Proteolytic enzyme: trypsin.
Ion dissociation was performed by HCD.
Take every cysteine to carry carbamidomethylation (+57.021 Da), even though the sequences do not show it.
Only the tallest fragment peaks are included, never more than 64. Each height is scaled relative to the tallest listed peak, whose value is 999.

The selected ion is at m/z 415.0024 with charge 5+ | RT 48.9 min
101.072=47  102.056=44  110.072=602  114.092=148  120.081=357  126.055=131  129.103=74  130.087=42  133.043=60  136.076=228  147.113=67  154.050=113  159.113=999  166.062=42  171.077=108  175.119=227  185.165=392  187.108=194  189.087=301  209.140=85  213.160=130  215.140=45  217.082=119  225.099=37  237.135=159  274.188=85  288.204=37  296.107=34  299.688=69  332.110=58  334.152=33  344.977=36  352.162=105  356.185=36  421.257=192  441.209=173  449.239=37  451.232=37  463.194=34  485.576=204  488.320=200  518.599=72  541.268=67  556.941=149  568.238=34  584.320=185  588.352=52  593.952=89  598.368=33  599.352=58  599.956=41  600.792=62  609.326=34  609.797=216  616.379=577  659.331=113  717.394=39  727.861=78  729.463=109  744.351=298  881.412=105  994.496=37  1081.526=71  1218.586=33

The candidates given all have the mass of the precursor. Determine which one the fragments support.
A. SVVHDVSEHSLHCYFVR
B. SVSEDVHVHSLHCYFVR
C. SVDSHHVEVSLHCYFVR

Option B. Series b and y, matched ions: 13 for A, 19 for B and 11 for C.

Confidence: secure, 99%
Assigned peaks: 175.119 -> y1+, 274.188 -> y2+, 421.257 -> y3+, 584.320 -> y4+, 744.351 -> y5+, 881.412 -> y6+, 441.209 -> y6++, 994.496 -> y7+, 1081.526 -> y8+, 541.268 -> y8++, 1218.586 -> y9+, 609.797 -> y9++, 659.331 -> y10++, 727.861 -> y11++, 485.576 -> y11+++, 518.599 -> y12+++, 556.941 -> y13+++, 599.956 -> y14+++, 187.108 -> b2+, 600.792 -> y9-H2O++, 159.113 -> a2+, 189.087 -> int. SE-CO, 209.140 -> int. VH-CO, 217.082 -> int. SE, 225.099 -> int. HS, 237.135 -> int. VH, 332.110 -> int. SED, 352.162 -> int. DVH, 451.232 -> int. DVHV, 102.056 -> Imm-E, 110.072 -> Imm-H, 120.081 -> Imm-F, 133.043 -> Imm-C(cam), 136.076 -> Imm-Y